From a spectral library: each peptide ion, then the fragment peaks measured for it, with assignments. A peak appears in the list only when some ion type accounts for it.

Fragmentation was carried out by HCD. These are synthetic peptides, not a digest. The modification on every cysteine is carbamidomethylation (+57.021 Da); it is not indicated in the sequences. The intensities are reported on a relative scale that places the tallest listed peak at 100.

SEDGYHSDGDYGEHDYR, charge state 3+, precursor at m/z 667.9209
> 1413.489 4% (b13 isotope)
> 1412.495 4% (b13)
> 1063.360 44% (b10)
> 893.340 42% (y15^2)
> 891.310 6% (b8)
> 836.329 11% (y14^2 isotope)
> 835.828 8% (y14^2)
> 832.789 34% (b15^2)
> 823.787 5% (b15-18^2)
> 807.812 6% (y13^2 isotope)
> 807.314 4% (y13^2)
> 776.337 12% (y6)
> 725.784 46% (y12^2)
> 719.308 6% (y5)
> 716.778 5% (y12-18^2)
> 689.250 12% (b6)
> 661.916 46% (prec-18^3)
> 661.257 4% (a6)
> 657.255 30% (y11^2)
> 638.911 8% (y16^3)
> 614.240 5% (y10^2 isotope)
> 613.736 4% (y10^2)
> 595.895 52% (y15^3)
> 590.266 15% (y4)
> 557.888 30% (y14^3 isotope)
> 557.554 26% (y14^3)
> 556.227 14% (y9^2)
> 470.201 100% (y7^2)
> 453.210 12% (y3)
> 389.129 5% (b4)
> 388.671 13% (y6^2)
> 338.182 38% (y2)
> 295.638 19% (y4^2)
> 217.082 18% (b2)
> 189.087 16% (a2)
> 136.076 18% (Imm-Y)
> 110.071 4% (Imm-H)
P(correct): 0.99

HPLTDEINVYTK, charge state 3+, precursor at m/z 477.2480
> 1019.515 2% (b9)
> 920.445 11% (b8)
> 902.432 3% (b8-18)
> 866.454 2% (y7)
> 849.437 2% (y7-17)
> 848.450 1% (y7-18)
> 806.402 12% (b7)
> 788.392 5% (b7-18)
> 778.407 2% (a7)
> 737.417 13% (y6)
> 720.391 3% (y6-17)
> 693.319 100% (b6)
> 675.308 23% (b6-18)
> 665.325 5% (a6)
> 624.334 87% (y5)
> 607.307 13% (y5-17)
> 606.324 5% (y5-18)
> 564.276 21% (b5)
> 556.260 4% (int. PLTDE)
> 546.268 9% (b5-18)
> 510.292 21% (y4)
> 492.280 2% (y4-18)
> 460.724 2% (b8^2)
> 456.242 2% (int. EINV)
> 449.249 6% (b4)
> 431.240 5% (b4-18)
> 427.218 2% (int. PLTD)
> 411.223 36% (y3)
> 403.706 1% (b7^2)
> 393.212 4% (y3-18)
> 377.181 4% (int. NVY)
> 369.212 4% (y6^2)
> 360.700 1% (y6-17^2)
> 348.202 6% (b3)
> 347.163 3% (b6^2)
> 338.158 3% (b6-18^2)
> 330.191 4% (b3-18)
> 312.671 4% (y5^2)
> 265.117 2% (int. YT)
> 255.649 1% (y4^2)
> 248.160 16% (y2)
> 245.076 4% (int. DE)
> 235.118 17% (b2)
> 230.149 3% (y2-18)
> 228.134 3% (int. IN)
> 217.081 2% (int. TD)
> 216.123 1% (b4-18^2)
> 215.138 9% (int. LT)
> 214.118 6% (int. NV)
> 199.071 1% (int. TD-18)
> 197.128 2% (int. LT-18)
> 187.144 6% (int. LT-28)
> 186.123 5% (int. NV-28)
> 147.113 8% (y1)
> 136.075 5% (Imm-Y)
> 130.086 3% (y1-17)
> 129.102 3% (y1-18)
> 110.071 3% (Imm-H)
> 102.055 5% (Imm-E)
P(correct): 0.99

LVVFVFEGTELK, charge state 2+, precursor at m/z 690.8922
> 1267.692 3% (y11)
> 1168.625 72% (y10)
> 1150.605 1% (y10-18)
> 1069.556 78% (y9)
> 1051.538 2% (y9-18)
> 922.488 60% (y8)
> 904.475 1% (y8-18)
> 834.478 1% (b7)
> 823.419 74% (y7)
> 805.406 1% (y7-18)
> 676.351 18% (y6)
> 658.342 2% (y6-18)
> 584.815 5% (y10^2)
> 558.364 7% (b5)
> 547.308 19% (y5)
> 535.282 2% (y9^2)
> 530.371 3% (a5)
> 493.283 1% (int. VFVF)
> 490.288 4% (y4)
> 461.749 3% (y8^2)
> 459.297 22% (b4)
> 445.280 4% (int. VVFV)
> 431.302 9% (a4)
> 389.241 3% (y3)
> 371.230 1% (y3-18)
> 346.212 12% (int. VVF)
> 312.228 35% (b3)
> 260.197 5% (y2)
> 247.144 24% (int. VF)
> 219.149 19% (int. VF-28)
> 213.160 100% (b2)
> 199.144 1% (int. VV)
> 185.165 68% (a2)
> 171.149 1% (int. VV-28)
> 147.113 4% (y1)
> 130.086 1% (y1-17)
> 120.081 3% (Imm-F)
P(correct): 0.99